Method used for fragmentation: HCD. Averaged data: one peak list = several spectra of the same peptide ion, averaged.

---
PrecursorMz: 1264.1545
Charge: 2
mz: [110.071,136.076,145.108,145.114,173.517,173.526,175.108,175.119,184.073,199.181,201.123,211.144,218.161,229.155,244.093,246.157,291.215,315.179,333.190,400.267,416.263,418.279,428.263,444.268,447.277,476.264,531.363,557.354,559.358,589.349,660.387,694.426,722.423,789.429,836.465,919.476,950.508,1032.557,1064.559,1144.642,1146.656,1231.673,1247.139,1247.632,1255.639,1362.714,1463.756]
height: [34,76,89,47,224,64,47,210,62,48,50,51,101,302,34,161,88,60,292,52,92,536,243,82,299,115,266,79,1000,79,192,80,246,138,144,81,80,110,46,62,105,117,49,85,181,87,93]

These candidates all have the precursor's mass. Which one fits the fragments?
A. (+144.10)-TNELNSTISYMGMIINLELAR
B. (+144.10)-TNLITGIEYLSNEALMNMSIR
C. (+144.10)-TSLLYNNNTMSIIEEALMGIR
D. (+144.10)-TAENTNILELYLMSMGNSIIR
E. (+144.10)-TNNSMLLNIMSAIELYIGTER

Selected: C, (+144.10)-TSLLYNNNTMSIIEEALMGIR.

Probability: 99%
Peak identities: 175.119 -> y1 +R; 476.264 -> y4 +MGI; 589.349 -> y5 +L; 660.387 -> y6 +A; 789.429 -> y7 +E; 1144.642 -> y10 +IIE; 1231.673 -> y11 +S; 1362.714 -> y12 +M; 1463.756 -> y13 +T; 246.157 -> b1 +(+144.10)-T; 333.190 -> b2 +S; 559.358 -> b4 +LL; 722.423 -> b5 +Y; 836.465 -> b6 +N; 950.508 -> b7 +N; 1064.559 -> b8 +N; 315.179 -> b2-18; 428.263 -> b3-18; 218.161 -> a1; 418.279 -> a3; 531.363 -> a4; 694.426 -> a5; 1255.639 -> prec-17^2; 201.123 -> internal SL; 136.076 -> imm. Y; 145.108 -> intact tag